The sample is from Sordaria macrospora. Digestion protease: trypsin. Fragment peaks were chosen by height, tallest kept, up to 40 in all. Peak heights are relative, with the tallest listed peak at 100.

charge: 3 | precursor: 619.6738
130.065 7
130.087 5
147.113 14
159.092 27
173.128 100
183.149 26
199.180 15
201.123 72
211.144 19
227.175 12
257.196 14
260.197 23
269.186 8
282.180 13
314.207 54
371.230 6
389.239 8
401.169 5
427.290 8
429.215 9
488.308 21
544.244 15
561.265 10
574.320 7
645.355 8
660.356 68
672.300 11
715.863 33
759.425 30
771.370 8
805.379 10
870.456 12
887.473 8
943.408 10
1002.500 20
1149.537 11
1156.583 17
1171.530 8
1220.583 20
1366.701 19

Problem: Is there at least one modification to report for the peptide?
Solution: Yes. Reportable: oxidation on M8.

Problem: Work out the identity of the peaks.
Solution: y1-NH3 130.09, y1 147.11, a2 173.13, int(LP-CO) 183.15, int(II-CO) 199.18, b2 201.12, int(LP) 211.14, int(II) 227.18, y2 260.20, int(PLA) 282.18, b3 314.21, y3-H2O 371.23, y3 389.24, int(GDVE) 401.17, b4 427.29, int(PLAM[Oxidation]) 429.22, y4 488.31, int(PLAM[Oxidation]D) 544.24, y6 660.36, int(PLAM[Oxidation]DQ) 672.30, y13^2+ 715.86, y7 759.43, y8-NH3 870.46, y9 1002.50, y10 1149.54, y11-CH4SO 1156.58, y11 1220.58

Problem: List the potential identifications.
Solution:
#1 SIILPLAM[Oxidation]DQVGDVELK, probability 0.99

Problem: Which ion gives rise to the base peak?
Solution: The peak at m/z 173.128 belongs to a2, i.e. the first 2 residues (SI), charge 1+, minus CO.

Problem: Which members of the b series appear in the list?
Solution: b2, b3 and b4.

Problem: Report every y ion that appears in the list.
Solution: y1, y2, y3, y4, y6, y7, y9, y10, y11 and y13.

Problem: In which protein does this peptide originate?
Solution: Ubiquitin-like modifier-activating enzyme ATG7 (SMACR_06539, A0A8S8ZXM5), residues 285 to 301 (not unique: other genes encoding it, 1).